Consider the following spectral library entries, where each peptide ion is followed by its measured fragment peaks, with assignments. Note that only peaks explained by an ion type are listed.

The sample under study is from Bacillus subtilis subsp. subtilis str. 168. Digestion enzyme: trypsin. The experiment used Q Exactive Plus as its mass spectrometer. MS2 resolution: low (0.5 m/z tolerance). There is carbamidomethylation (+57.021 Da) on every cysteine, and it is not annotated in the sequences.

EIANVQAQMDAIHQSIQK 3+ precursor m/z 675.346
462.95:3 (y8(2+))
509.28:34 (b5-H2O)
520.41:3 (y9(2+))
585.83:6 (y10(2+))
594.83:22 (y16(3+))
685.34:23 (y12(2+))
708.34:2 (b7-H2O)
740.53:10 (y6)
749.67:100 (y13(2+))
799.15:48 (y14(2+))
856.12:20 (y15(2+))
891.49:26 (y16(2+))
Reliability: near certain, 99%

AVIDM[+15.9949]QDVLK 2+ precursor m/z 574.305
171.05:3 (b2)
260.22:7 (y2)
284.06:3 (b3)
375.07:3 (y6(2+))
432.78:4 (y7(2+))
474.23:4 (y4)
489.35:100 (y8(2+))
538.98:18 (y9(2+))
602.39:5 (y5)
674.23:2 (b6)
749.42:12 (y6)
750.38:4 (y6 13C)
789.38:3 (b7)
864.37:50 (y7)
870.45:4 (b8-H2O)
888.32:11 (b8)
889.35:3 (b8 13C)
959.49:2 (y8-H2O)
977.48:35 (y8)
978.51:8 (y8 13C)
1001.45:14 (b9)
1002.61:3 (b9 13C)
Reliability: near certain, 99%

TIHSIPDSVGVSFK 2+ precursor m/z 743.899
334.29:4 (b3-H2O)
352.21:8 (b3)
381.28:4 (y3)
421.35:7 (b4-H2O)
439.33:4 (b4)
524.34:3 (a5)
534.30:27 (b5-H2O)
535.44:2 (b5-H2O 13C)
537.22:4 (y5)
552.31:10 (b5)
628.05:29 (y12-H2O(2+))
637.08:51 (y12(2+))
917.47:3 (y9-H2O)
935.52:100 (y9)
936.53:16 (y9 13C)
1048.63:10 (y10)
1049.68:2 (y10 13C)
1106.54:4 (b11)
1135.61:21 (y11)
1136.72:5 (y11 13C)
Reliability: near certain, 99%

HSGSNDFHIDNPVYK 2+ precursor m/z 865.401
310.19:18 (y2)
506.31:29 (y4)
580.24:20 (b6-H2O)
598.20:24 (b6)
612.90:21 (b11(2+))
620.39:83 (y5)
621.48:20 (y5 13C)
661.42:27 (b12(2+))
710.78:49 (b13(2+))
735.31:37 (y6)
753.61:23 (y13(2+))
792.28:47 (b14(2+))
797.07:57 (y14(2+))
985.47:27 (y8)
995.45:30 (b9)
1092.45:46 (b10-H2O)
1093.51:20 (b10-H2O 13C)
1110.44:100 (b10)
1111.48:37 (b10 13C)
1132.60:51 (y9)
1133.62:20 (y9 13C)
1206.46:14 (b11-H2O)
1207.53:15 (b11-NH3)
1224.47:46 (b11)
1225.51:17 (b11 13C)
1420.55:24 (b13)
1505.61:33 (y13)
1506.65:19 (y13 13C)
Reliability: near certain, 99%